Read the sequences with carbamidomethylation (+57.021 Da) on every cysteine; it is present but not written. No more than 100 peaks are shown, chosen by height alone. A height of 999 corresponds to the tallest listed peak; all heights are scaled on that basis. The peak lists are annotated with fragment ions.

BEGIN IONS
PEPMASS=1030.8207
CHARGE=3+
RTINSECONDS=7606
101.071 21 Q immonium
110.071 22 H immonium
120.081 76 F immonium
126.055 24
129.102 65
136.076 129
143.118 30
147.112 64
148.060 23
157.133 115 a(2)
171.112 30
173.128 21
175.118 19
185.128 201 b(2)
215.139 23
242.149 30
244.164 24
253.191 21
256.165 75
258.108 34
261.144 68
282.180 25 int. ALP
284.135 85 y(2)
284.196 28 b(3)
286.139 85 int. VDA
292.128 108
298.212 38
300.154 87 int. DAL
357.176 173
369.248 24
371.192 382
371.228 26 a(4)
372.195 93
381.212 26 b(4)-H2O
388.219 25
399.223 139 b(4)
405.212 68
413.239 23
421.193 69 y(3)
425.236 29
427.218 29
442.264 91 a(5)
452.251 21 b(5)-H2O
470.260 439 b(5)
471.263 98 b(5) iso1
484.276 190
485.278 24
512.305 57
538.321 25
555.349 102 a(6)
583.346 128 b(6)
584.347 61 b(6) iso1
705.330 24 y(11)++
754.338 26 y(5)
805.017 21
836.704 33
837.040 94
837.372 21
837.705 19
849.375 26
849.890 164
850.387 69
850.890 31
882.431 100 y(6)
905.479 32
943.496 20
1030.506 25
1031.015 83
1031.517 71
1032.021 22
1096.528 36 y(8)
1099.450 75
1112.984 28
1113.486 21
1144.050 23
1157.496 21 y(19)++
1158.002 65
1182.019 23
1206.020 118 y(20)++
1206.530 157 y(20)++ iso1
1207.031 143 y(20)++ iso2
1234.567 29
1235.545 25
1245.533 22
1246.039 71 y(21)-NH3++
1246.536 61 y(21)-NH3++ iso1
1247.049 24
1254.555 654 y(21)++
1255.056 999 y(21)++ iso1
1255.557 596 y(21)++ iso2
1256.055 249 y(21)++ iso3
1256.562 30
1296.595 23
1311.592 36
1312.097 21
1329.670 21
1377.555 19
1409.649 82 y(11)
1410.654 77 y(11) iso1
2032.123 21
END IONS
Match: AIVDALPPPCESACTVPTDVDKWFHHQ (confidence 99%)
Elemental formula: C137H204N36O42S2
Theoretical neutral mass: 3089.4375 Da
Precursor mass error: +0.9 ppm
Matched intensity: 63%
Source protein: Inorganic pyrophosphatase (PPA1, Q15181)
Protein positions: 261-287

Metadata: This one is from Homo sapiens. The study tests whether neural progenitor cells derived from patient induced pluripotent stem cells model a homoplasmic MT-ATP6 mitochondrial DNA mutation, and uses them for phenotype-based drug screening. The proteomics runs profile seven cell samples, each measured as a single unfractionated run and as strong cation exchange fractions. Sample conditions: method: strong cation exchange fractionation; extract: strong cation exchange peptide fraction; fraction: SCX fraction X. Frag. method: HCD.